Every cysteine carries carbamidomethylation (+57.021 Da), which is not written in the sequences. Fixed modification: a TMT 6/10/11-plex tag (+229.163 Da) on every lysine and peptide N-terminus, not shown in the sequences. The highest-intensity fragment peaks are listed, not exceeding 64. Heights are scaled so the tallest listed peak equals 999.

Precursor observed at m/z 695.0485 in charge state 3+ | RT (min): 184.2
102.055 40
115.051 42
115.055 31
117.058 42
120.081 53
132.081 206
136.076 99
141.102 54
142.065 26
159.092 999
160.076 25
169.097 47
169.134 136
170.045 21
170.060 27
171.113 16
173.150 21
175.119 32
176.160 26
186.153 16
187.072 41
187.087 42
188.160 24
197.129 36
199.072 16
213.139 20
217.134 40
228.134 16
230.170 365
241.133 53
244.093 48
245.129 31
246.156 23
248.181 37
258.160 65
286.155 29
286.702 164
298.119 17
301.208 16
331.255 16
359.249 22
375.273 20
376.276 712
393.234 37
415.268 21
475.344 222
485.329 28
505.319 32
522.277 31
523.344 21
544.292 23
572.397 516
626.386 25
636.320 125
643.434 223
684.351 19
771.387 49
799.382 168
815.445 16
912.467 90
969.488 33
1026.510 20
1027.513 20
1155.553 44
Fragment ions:
- 159.092: W immonium
- 376.276: y1
- 572.397: y3
- 230.170: cleaved tag
- 643.434: y4
- 475.344: y2
- 799.382: b4
- 286.702: y3²⁺
- 169.134: int PV-CO
- 636.320: b3
- 136.076: Y immonium
- 912.467: b5
- 258.160: int WV-CO
- 141.102: int AP-CO
- 771.387: a4
- 244.093: int EN
- 169.097: int AP
- 1155.553: b8
- 115.051: int GG
- 187.072: int GE
- 102.055: E immonium
- 393.234: b1
- 197.129: int PV
- 969.488: b6
- 522.277: b2
- 286.155: int WV
- 359.249: y1-NH3
- 1027.513: b7 iso1
- 1026.510: b7
- 228.134: int IGG
- 171.113: int IG
Putative IDs:
#1 YENYIGGEWVAPVK - near certain, 99%
Share of listed intensity explained: 81%
Bond coverage: 12 of 13
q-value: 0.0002

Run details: The digest was prepared with trypsin. Instrument = Q Exactive HF; fragmentation = HCD.